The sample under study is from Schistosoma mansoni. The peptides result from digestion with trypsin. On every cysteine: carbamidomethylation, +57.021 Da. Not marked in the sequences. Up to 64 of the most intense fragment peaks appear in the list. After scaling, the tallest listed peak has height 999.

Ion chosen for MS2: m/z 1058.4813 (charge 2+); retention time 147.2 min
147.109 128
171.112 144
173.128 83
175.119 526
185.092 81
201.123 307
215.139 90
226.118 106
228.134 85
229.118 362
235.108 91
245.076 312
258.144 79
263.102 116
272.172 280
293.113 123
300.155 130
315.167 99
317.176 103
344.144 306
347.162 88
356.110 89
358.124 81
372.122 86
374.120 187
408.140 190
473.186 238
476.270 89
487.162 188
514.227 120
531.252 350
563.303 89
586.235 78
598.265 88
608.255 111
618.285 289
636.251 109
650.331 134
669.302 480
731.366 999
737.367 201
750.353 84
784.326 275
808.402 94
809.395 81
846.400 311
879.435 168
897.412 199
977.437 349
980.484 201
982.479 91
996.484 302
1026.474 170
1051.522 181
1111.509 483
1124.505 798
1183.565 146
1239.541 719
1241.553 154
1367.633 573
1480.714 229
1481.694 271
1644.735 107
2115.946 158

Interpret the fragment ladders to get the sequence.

Charge 2+ and m/z 1058.4813 put the neutral mass of the precursor at 2114.948 Da.

y series read C-terminus first; origin at water plus a proton (19.018):
y1 175.119: +156.101 = R
y3 347.162: +172.043 = possibly D + G (order not shown)
y5 531.252: +184.090 = possibly P + S (order not shown)
y6 618.285: +87.033 = S
y7 731.366: +113.081 = L/I
y8 846.400: +115.034 = D
y9 977.437: +131.037 = M
y10 1124.505: +147.068 = F
y11 1239.541: +115.036 = D
y12 1367.633: +128.092 = K
y13 1480.714: +113.081 = L/I
Subtracting the last y ion from MH+: 635.24 = a stretch of undetermined residues

The b ions, taken from the N-terminus, build up from a proton (1.007):
b2 229.118: +228.111 = possibly D + L/I, or E + V, or M + P (order not shown)
b3 344.144: +115.026 = D
b4 473.186: +129.042 = E
b5 636.251: +163.065 = Y

Putting the steps together: (228.111 Da)DEYLKDFMDLS(184.090 Da)(172.043 Da)R. This is not a full sequence. I and L are not distinguished.

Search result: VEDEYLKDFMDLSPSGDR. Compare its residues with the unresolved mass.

228.111: VE, 228.111 by calculation
184.090: PS, 184.085 by calculation
172.043: GD, 172.048 by calculation
Its calculated mass is 2114.947 Da, and the precursor gives 2114.948.

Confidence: almost certain
Labelled peaks: 175.119 (y1); 347.162 (y3); 531.252 (y5); 618.285 (y6); 731.366 (y7); 846.400 (y8); 977.437 (y9); 1124.505 (y10); 1239.541 (y11); 1367.633 (y12); 1480.714 (y13); 229.118 (b2); 344.144 (b3); 473.186 (b4); 636.251 (b5); 514.227 (y5-NH3); 201.123 (a2); 608.255 (a5); 2115.946 (precursor); 185.092 (internal SP); 235.108 (internal DF-CO); 245.076 (internal ED); 263.102 (internal DF); 293.113 (internal EY); 356.110 (internal EDE-H2O); 374.120 (internal EDE); 408.140 (internal DEY)